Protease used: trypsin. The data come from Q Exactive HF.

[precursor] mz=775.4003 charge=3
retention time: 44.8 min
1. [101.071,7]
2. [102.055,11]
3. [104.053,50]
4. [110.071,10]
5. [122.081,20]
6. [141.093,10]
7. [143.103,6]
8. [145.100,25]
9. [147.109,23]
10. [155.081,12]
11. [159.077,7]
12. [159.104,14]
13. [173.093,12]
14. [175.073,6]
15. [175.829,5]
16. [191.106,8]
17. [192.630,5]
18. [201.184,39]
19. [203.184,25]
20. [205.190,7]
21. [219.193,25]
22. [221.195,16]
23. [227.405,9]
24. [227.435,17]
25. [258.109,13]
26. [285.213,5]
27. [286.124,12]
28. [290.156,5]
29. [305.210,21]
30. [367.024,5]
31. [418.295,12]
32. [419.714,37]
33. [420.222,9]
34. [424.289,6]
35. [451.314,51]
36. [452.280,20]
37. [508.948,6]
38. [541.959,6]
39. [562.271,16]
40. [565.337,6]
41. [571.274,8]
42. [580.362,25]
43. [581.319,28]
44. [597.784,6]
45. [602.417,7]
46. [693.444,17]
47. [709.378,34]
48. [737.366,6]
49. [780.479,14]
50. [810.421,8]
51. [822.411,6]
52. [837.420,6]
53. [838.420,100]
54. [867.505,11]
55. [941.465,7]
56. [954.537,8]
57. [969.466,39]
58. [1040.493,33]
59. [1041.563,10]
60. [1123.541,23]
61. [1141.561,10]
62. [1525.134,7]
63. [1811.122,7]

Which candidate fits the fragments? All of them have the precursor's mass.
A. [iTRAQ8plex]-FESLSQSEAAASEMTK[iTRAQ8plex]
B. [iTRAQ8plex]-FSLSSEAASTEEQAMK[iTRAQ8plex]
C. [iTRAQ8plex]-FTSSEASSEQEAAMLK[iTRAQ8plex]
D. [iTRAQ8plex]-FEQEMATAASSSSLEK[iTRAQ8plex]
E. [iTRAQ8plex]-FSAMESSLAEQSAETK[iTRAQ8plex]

D fits best. Count of matched b and y ions: 4 for A, 2 for B, 2 for C, 14 for D and 2 for E.

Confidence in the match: 99%
Fragment ions: 838.42 -> b4, 451.31 -> y1, 104.05 -> Imm-M, 969.47 -> b5, 709.38 -> b3, 1040.49 -> b6, 581.32 -> b2, 580.36 -> y2, 1123.54 -> b7-H2O, 305.21 -> cleaved tag, 452.28 -> b1, 693.44 -> y3, 780.48 -> y4, 258.11 -> internal-EQ, 155.08 -> internal-AT-H2O, 173.09 -> internal-AT, 102.06 -> Imm-E, 867.51 -> y5, 1141.56 -> b7, 1041.56 -> y7, 810.42 -> a4, 954.54 -> y6, 159.08 -> internal-AS, 941.47 -> a5, 101.07 -> Imm-Q, 424.29 -> a1